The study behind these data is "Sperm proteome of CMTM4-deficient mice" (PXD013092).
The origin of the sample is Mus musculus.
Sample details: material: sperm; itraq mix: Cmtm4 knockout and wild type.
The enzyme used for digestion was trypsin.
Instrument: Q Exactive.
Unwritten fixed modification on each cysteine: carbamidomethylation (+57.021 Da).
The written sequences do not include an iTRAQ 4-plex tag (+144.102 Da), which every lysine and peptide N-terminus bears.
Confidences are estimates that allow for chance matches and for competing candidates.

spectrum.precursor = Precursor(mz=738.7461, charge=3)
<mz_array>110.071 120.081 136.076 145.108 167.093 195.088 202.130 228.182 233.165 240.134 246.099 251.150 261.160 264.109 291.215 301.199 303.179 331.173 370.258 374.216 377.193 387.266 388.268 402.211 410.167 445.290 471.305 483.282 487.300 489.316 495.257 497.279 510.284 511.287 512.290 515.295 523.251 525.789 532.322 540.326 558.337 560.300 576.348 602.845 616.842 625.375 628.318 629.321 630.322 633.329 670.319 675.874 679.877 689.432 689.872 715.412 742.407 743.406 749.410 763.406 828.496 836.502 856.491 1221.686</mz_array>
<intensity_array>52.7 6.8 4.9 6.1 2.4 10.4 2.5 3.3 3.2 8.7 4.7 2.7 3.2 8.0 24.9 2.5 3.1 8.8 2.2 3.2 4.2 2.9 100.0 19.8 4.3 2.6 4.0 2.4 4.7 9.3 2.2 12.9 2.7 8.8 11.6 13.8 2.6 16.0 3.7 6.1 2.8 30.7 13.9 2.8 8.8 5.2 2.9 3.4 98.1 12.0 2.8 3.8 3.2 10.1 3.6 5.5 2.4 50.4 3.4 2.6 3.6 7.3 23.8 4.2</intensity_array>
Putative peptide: ENEIILHETKALEDK
Estimated confidence: 0.90
Mods: only the fixed ones
Chemical formula: C89[13C]9H164N23[15N]3O31
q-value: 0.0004
Taxon: Mus musculus
Precursor neutral mass: 2213.216 Da
Order not fixed by the main ion series: E1-I4, E8-D14
What each peak is:
imm H 110.071
whole tag 145.108
y(1) 291.215
TKA internal 445.290
y(6)-18^2+ 487.300
b(7)^2+ 497.279
b(4) 630.322
y(9)^2+ 679.877
a(5) 715.412
b(5) 743.406
a(6) 828.496
b(6) 856.491
y(8) 1221.686